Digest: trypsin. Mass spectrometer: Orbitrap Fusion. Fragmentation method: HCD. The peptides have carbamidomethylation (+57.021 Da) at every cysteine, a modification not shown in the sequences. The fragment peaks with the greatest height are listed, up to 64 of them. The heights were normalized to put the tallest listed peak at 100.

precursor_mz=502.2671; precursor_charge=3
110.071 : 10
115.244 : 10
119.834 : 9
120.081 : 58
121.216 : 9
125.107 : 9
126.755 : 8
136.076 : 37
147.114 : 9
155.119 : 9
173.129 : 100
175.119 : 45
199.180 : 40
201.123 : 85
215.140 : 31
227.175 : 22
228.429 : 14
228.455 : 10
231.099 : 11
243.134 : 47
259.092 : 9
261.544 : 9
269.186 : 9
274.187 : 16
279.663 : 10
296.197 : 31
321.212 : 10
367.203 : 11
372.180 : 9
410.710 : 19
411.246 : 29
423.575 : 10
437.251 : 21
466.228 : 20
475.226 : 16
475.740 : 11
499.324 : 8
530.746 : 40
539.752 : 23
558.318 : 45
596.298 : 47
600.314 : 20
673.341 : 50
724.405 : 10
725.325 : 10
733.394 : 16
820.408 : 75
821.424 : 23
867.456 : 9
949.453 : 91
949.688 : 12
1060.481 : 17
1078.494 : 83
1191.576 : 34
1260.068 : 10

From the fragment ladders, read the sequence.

The precursor at m/z 502.2671, charge 3+, has a neutral mass of 1503.779 Da.

y series, read from the C-terminus, beginning at water plus a proton (19.018):
y1 175.119: +156.101 = R
y2 274.187: +99.068 = V
y3 411.246: +137.059 = H
y4 558.318: +147.072 = F
y5 673.341: +115.023 = D
y6 820.408: +147.067 = F
y7 949.453: +129.045 = E
y8 1078.494: +129.041 = E
y9 1191.576: +113.082 = L/I
What remains between the final y ion and the whole peptide (MH+)? 313.21 = a stretch of undetermined residues

So far the sequence reads [gap 313.21]LEEFDFHVR, with masses in place of the unread parts. Mass does not tell L from I, so L stands for either.

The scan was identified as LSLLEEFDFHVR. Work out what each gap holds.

LSL accounts for the 313.21 gap (calc. 313.200).
Total: 1503.772 Da calculated, 1503.779 Da from the precursor.

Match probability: 0.99
Ion assignments: 110.071 [imm H], 120.081 [imm F], 173.129 [a2], 175.119 [y1], 199.180 [int. LL-CO], 201.123 [b2], 215.140 [int. LE-CO], 227.175 [int. LL], 231.099 [int. EE-CO], 243.134 [int. LE], 259.092 [int. EE], 274.187 [y2], 279.663 [y4^2], 296.197 [b3-H2O], 410.710 [y6^2], 411.246 [y3], 466.228 [y7-H2O^2], 475.226 [y7^2], 530.746 [y8-H2O^2], 539.752 [y8^2], 558.318 [y4], 596.298 [y9^2], 673.341 [y5], 820.408 [y6], 949.453 [y7], 1060.481 [y8-H2O], 1078.494 [y8], 1191.576 [y9]